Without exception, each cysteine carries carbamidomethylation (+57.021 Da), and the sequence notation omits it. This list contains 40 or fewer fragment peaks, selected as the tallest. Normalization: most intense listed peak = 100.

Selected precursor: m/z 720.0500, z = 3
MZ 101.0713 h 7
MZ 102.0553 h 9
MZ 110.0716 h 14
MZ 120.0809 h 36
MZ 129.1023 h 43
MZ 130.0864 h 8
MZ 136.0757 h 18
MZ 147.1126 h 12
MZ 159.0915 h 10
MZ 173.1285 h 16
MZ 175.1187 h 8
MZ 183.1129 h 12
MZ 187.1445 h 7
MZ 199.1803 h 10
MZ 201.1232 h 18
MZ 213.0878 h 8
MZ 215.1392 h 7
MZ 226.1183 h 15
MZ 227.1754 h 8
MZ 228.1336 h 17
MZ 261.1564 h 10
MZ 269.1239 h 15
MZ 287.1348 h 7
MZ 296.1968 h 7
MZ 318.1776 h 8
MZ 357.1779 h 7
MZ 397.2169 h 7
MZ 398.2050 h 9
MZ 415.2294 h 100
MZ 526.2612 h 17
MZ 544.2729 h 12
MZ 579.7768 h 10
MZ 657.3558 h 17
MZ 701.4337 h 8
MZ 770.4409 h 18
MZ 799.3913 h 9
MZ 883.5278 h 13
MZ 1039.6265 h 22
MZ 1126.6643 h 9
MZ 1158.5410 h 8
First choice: LNEAKQDFETVLLLEPGNK
Conf.: very high, 99%
Precursor error: -1.7 ppm
Cleavages seen: 11 of 18
Protein: RNA polymerase II-associated protein 3 (RPAP3, Q9H6T3)
Measured neutral mass: 2157.128 Da
What each peak is: 147.1126 (y1), 261.1564 (y2), 318.1776 (y3), 415.2294 (y4), 544.2729 (y5), 657.3558 (y6), 770.4409 (y7), 883.5278 (y8), 228.1336 (b2), 357.1779 (b3), 799.3913 (b7), 129.1023 (y1-H2O), 130.0864 (y1-NH3), 397.2169 (y4-H2O), 398.2050 (y4-NH3), 526.2612 (y5-H2O), 1158.5410 (b10-H2O), 579.7768 (b10-H2O^2), 173.1285 (int(TV-CO)), 183.1129 (int(TV-H2O)), 199.1803 (int(LL-CO)), 201.1232 (int(TV)), 227.1754 (int(LL)), 269.1239 (int(PGN)), 101.0713 (imm. Q), 102.0553 (imm. E), 120.0809 (imm. F)

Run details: The material is from Homo sapiens. enzyme=trypsin. These are HCD spectra.